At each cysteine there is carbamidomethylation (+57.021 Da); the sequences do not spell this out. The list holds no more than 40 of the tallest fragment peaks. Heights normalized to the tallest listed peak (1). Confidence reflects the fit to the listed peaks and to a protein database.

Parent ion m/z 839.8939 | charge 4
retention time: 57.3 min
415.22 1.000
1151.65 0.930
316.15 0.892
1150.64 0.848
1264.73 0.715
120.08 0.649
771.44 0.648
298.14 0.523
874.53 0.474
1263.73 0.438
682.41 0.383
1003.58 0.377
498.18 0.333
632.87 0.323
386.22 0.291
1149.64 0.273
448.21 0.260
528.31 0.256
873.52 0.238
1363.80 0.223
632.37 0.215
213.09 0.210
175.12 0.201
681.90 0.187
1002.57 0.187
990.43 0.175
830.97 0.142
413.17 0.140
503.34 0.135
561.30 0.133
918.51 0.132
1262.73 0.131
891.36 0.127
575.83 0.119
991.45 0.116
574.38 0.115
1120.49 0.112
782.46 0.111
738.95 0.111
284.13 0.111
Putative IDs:
- CMDHYLAVEEKPDFGFSPDAEFPIIN(deam)GEK (0.40)
Peaks accounted for:
| m/z | ion |
|---|---|
| 448.21 | y4 |
| 561.30 | y5 |
| 771.44 | y7 |
| 386.22 | y7++ |
| 918.51 | y8 |
| 891.36 | b7 |
| 990.43 | b8 |
| 316.15 | y3-NH3 |
| 284.13 | int. PDA |
| 413.17 | int. PDAE |
| 120.08 | Imm-F |

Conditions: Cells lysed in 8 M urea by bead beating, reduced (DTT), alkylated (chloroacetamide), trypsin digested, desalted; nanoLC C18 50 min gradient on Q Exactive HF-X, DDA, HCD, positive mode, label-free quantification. The peptides result from digestion with trypsin. Note that the data were acquired on Q Exactive HF-X with HCD fragmentation.